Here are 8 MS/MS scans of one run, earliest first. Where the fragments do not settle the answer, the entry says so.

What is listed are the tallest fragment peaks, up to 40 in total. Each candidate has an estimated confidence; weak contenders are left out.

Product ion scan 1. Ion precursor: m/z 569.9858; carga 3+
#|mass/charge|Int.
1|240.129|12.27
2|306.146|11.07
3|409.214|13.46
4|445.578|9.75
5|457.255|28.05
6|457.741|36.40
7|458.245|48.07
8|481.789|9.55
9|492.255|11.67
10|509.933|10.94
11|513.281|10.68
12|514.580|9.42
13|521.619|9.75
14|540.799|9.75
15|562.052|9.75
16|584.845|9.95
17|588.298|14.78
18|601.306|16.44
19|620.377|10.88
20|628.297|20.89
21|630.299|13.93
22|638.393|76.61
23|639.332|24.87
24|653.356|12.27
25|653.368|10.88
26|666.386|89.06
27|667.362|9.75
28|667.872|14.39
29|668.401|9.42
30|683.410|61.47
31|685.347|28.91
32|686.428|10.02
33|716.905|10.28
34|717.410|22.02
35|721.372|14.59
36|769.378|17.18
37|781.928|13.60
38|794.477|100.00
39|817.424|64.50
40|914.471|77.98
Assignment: RPTTPIKPPHAHVEK (confidence 90%)
Modifications: none
Neutral mass: 1706.936 Da
Peak labels:
794.477,b7
666.386,b6
914.471,y8
638.393,a6
817.424,y7
457.741,y8(2+)
639.332,PPHAHV internal
409.214,y7(2+)
716.905,b13(2+)
667.362,b12(2+)

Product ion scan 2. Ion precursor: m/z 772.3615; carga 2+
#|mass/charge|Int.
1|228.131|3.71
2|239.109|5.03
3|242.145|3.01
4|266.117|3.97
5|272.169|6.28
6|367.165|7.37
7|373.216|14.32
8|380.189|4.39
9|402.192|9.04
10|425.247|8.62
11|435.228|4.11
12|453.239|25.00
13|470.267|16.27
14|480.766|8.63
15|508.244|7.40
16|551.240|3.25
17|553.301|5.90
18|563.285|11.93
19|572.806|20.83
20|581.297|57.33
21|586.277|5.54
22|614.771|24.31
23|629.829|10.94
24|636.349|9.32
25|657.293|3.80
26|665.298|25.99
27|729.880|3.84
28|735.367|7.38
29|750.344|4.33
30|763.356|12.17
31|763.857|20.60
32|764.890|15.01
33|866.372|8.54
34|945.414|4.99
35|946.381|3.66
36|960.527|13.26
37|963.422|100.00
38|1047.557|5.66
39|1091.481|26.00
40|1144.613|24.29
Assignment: TLTHQPAC(+57.02)FDTPR (confidence 99%)
Modifications: carbamidomethylation on C8
Neutral mass: 1542.708 Da
Peak labels:
963.422,y8
581.297,b5
1091.481,y9
665.298,y11(2+)
453.239,b4
614.771,y10(2+)
763.857,parent-18(2+) iso1
373.216,y3
763.356,parent-18(2+)
563.285,b5-18
425.247,a4
866.372,y7
367.165,THQ internal
272.169,y2
553.301,a5
239.109,TH internal
945.414,y8-18
435.228,b4-18

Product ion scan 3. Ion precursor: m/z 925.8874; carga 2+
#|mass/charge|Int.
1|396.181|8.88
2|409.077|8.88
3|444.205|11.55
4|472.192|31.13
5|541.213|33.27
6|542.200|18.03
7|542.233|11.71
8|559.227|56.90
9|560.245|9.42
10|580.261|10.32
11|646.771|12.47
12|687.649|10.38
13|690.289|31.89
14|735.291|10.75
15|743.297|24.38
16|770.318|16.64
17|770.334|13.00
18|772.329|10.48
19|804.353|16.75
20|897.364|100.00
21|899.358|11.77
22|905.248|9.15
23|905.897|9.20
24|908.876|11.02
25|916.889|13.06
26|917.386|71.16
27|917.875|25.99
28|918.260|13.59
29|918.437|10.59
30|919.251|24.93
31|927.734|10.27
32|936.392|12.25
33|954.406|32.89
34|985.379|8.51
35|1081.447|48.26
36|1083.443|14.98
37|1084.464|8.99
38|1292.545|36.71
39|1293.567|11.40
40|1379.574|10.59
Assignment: EDLNSPNPSPGGC(+57.02)YDTK (confidence 90%)
Modifications: carbamidomethylation on C13
Neutral mass: 1849.760 Da
Peak labels:
897.364,y8
917.386,parent-17(2+)
559.227,b5
1081.447,y10
1292.545,y12
541.213,b5-18
954.406,b9
690.289,y13(2+)
472.192,b4
743.297,y6
542.200,b5-17
916.889,parent-18(2+)
770.334,b7
646.771,y12(2+)
936.392,b9-18
444.205,a4
1379.574,y13
396.181,SPNP internal

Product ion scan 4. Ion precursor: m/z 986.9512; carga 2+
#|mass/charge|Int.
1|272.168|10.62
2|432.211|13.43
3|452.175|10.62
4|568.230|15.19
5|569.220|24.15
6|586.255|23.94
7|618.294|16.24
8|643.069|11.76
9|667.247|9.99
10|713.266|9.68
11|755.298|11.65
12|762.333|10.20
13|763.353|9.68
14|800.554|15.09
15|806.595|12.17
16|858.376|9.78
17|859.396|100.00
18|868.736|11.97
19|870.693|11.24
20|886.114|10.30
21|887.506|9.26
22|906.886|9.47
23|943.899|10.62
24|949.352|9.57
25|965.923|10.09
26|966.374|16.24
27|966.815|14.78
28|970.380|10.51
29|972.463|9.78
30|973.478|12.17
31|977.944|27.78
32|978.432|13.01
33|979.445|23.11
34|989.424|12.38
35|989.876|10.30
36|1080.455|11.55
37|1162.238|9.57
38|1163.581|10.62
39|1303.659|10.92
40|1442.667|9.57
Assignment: QQSGNANAETLPSGWEQR (confidence 60%)
Neutral mass: 1971.888 Da
Peak labels:
859.396,y7
977.944,parent-18(2+)
586.255,b6
618.294,y4
978.432,parent-17(2+)

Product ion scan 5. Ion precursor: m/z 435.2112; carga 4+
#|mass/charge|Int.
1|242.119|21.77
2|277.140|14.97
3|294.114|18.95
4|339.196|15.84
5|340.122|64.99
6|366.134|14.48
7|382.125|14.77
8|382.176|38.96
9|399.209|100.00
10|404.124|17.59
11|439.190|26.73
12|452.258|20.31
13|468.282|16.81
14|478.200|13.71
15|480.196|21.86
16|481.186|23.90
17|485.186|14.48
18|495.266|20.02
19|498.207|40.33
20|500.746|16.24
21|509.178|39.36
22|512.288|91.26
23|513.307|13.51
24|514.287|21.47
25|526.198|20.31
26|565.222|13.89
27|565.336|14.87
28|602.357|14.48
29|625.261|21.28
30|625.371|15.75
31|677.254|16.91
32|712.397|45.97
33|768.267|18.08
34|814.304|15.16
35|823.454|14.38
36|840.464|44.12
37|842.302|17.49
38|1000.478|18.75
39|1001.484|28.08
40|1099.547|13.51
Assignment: LWDSHVC(+57.02)GASLLSHR (confidence 99%)
Modifications: carbamidomethylation on C7
Neutral mass: 1736.816 Da
Peak labels:
399.209,y3
512.288,y4
340.122,DSH internal
712.397,y6
840.464,y8
382.176,y3-17
439.190,DSHV internal
526.198,WDSH internal
495.266,y4-17
1000.478,y9
500.746,y9(2+)
625.371,y5
823.454,y8-17
478.200,b8(2+)
1099.547,y10

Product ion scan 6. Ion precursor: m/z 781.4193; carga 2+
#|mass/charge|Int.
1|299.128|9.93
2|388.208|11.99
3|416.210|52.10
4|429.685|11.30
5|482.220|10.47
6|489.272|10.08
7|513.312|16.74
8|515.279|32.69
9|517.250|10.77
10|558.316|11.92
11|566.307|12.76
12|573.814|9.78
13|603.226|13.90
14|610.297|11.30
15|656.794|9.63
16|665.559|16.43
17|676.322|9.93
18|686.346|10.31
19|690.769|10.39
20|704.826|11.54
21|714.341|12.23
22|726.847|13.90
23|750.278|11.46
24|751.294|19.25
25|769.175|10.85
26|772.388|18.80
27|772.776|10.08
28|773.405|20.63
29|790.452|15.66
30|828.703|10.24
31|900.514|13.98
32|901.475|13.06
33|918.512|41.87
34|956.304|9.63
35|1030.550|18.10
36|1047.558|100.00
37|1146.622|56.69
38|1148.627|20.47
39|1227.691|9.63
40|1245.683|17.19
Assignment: TKEGVVQSVTSVAEK (confidence 60%)
Neutral mass: 1560.824 Da
Peak labels:
1047.558,y10
1146.622,y11
416.210,b4
515.279,b5
573.814,y11(2+)

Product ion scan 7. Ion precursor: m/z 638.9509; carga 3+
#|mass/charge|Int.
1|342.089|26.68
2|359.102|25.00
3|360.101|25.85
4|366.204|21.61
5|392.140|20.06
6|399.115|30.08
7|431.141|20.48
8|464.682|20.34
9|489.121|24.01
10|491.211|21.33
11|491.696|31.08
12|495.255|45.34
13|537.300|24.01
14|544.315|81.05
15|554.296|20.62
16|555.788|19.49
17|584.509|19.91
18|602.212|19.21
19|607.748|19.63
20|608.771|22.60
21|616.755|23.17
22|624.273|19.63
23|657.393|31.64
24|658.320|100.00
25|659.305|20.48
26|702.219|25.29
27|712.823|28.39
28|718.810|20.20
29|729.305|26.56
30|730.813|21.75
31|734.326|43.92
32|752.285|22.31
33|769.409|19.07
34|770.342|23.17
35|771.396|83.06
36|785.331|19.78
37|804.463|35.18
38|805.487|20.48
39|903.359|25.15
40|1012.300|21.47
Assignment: VFEDDM(+15.99)DQDFLHLFK (confidence 90%)
Modifications: oxidation on M6
Neutral mass: 1913.831 Da
Peak labels:
544.315,y4
804.463,y6
657.393,y5
712.823,y11(2+)
770.342,y12(2+)
491.211,b4

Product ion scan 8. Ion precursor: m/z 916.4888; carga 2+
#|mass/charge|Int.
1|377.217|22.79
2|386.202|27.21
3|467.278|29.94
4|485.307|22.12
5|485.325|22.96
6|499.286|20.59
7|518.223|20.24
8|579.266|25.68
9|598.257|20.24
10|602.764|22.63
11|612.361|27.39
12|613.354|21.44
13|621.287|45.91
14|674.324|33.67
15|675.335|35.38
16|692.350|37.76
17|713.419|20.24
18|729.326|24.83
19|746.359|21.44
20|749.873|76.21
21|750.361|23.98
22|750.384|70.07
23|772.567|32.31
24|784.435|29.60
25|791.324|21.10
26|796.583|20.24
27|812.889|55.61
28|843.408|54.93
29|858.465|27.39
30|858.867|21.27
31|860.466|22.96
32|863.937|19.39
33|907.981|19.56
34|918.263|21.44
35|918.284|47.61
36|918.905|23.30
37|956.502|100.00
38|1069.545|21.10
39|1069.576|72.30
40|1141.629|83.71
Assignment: TYINSLAILDDEPVIR (confidence 90%)
Modifications: none
Neutral mass: 1830.963 Da
Peak labels:
956.502,y8
1069.576,y9
843.408,y7
692.350,b6
675.335,b6-17
784.435,y14(2+)
858.465,b8-18
579.266,b5
613.354,y5
746.359,b7-17
907.981,parent-17(2+)

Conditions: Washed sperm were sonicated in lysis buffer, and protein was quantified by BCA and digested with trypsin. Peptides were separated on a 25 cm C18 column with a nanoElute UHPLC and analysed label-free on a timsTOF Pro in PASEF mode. Sample details: organism: Macaca fascicularis; material: sperm. Proteins were cut into peptides with trypsin. The measurements were made on timsTOF Pro.